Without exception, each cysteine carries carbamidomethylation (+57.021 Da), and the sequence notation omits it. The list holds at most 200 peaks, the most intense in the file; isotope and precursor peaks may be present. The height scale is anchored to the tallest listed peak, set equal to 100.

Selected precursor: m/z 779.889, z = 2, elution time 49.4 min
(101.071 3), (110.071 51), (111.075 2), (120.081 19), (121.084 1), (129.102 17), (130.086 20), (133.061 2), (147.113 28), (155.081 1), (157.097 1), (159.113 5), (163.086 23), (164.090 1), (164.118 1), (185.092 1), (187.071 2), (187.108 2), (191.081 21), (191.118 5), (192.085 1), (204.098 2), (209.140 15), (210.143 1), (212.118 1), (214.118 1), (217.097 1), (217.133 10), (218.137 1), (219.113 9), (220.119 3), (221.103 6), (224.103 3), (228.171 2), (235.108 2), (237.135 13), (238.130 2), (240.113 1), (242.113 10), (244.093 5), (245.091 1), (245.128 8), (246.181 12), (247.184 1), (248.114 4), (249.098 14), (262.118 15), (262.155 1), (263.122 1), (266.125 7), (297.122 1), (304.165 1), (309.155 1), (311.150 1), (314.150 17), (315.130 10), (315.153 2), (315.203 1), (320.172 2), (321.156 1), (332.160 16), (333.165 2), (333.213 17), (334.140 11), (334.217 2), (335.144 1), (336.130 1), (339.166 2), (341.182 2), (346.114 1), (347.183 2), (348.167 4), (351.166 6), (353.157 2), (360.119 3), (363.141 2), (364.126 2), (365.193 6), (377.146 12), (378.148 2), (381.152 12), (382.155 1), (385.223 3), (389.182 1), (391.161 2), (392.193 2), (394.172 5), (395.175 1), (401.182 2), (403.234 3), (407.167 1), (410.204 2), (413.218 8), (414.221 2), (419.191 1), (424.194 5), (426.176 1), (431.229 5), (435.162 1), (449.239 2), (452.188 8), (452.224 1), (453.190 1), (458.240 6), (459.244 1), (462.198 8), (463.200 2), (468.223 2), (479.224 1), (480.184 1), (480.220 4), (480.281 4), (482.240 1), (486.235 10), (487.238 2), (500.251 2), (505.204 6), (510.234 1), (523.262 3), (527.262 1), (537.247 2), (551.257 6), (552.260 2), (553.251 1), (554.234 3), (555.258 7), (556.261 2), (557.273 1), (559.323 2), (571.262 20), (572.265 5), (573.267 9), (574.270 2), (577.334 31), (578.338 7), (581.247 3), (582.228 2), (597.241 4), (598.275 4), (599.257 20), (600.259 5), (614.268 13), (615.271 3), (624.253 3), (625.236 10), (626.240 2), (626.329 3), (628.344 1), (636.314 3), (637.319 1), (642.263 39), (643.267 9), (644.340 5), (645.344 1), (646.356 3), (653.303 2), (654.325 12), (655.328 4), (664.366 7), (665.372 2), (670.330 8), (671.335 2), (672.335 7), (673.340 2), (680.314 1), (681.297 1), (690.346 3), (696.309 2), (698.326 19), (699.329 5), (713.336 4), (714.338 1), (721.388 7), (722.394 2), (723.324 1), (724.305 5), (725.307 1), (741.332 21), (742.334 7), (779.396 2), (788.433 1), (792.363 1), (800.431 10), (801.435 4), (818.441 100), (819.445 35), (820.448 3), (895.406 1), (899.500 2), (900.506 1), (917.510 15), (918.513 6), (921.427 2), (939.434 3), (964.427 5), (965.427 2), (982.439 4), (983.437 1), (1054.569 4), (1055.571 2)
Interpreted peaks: immonium Q = 101.07, immonium H = 110.07, immonium H 13C = 111.08, immonium F = 120.08, immonium F 13C = 121.08, y_1-H2O+ = 129.10, y_1-NH3+ = 130.09, y_1+ = 147.11, int PG = 155.08, int SP-CO = 157.10, int SV-CO = 159.11, a_1+ = 163.09, a_1+ 13C = 164.09, int SP = 185.09, int AD = 187.07, int SV = 187.11, b_1+ = 191.08, b_1+ 13C = 192.09, int HV-CO = 209.14, int HV-CO 13C = 210.14, int FS-H2O = 217.10, int PF-CO = 217.13, int PF-CO 13C = 218.14, int PGS-H2O = 224.10, y_2-H2O+ = 228.17, int FS = 235.11, int HV = 237.14, int QH-CO = 238.13, int PGS = 242.11, int DQ = 244.09, int PF = 245.13, y_2+ = 246.18, y_2+ 13C = 247.18, b_2+ = 262.12, b_2+ 13C = 263.12, int QH = 266.13, int SPF-H2O = 314.15, int ADQ = 315.13, int SPF-H2O 13C = 315.15, y_3-H2O+ = 315.20, int SPF = 332.16, int SPF 13C = 333.17, y_3+ = 333.21, y_3+ 13C = 334.22, int PGSP = 339.17, int VPGS = 341.18, int QHV = 365.19, b_3+ = 377.15, b_3+ 13C = 378.15, int DQH = 381.15, int DQH 13C = 382.16, int GSPF = 389.18, int SPFS = 419.19, int PFSV = 431.23, int ADQH = 452.19, int ADQH 13C = 453.19, int DQHV = 480.22, y_4+ = 480.28, int PGSPF = 486.24, int PGSPF 13C = 487.24, b_4+ = 505.20, y_5-H2O+ = 559.32, int PGSPFS = 573.27, int PGSPFS 13C = 574.27, y_5+ = 577.33, y_5+ 13C = 578.34, a_5+ = 614.27, a_5+ 13C = 615.27, b_5-H2O+ = 624.25, b_5-NH3+ = 625.24, b_5-NH3+ 13C = 626.24, b_5+ = 642.26, b_5+ 13C = 643.27, y_6-H2O+ = 646.36, y_6+ = 664.37, y_6+ 13C = 665.37, b_13-NH3++ = 698.33, a_6+ = 713.34, a_6+ 13C = 714.34, y_7+ = 721.39, y_7+ 13C = 722.39, b_6-H2O+ = 723.32, b_6-NH3+ = 724.31, b_6-NH3+ 13C = 725.31, b_6+ = 741.33, b_6+ 13C = 742.33, y_8-H2O+ = 800.43, y_8-H2O+ 13C = 801.44, y_8+ = 818.44, y_8+ 13C = 819.45, y_8+ 13C2 = 820.45, b_8+ = 895.41, y_9-H2O+ = 899.50, y_9-H2O+ 13C = 900.51, y_9+ = 917.51, y_9+ 13C = 918.51, b_9-H2O+ = 964.43, b_9-H2O+ 13C = 965.43, b_9+ = 982.44, b_9+ 13C = 983.44, y_10+ = 1054.57, y_10+ 13C = 1055.57
Peptide call: (carb)-FADQHVPGSPFSVK
Assignment confidence: near certain, 99%
Formula: C71H103N19O21
Bonds covered: 13 of 13
From protein: Filamin-A (FLNA, P21333)
Measured neutral mass: 1557.763 Da
Order taken from the database: none

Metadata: Source organism: Homo sapiens. Recorded for this sample: clinical group: histologically normal; time: adult; material: platelets; extract: basic reversed-phase peptide fractionation; method: basic reversed-phase fractionation, LTQ Orbitrap Velos; fraction: 24. Protease for the digest: trypsin. Fragmentation = HCD.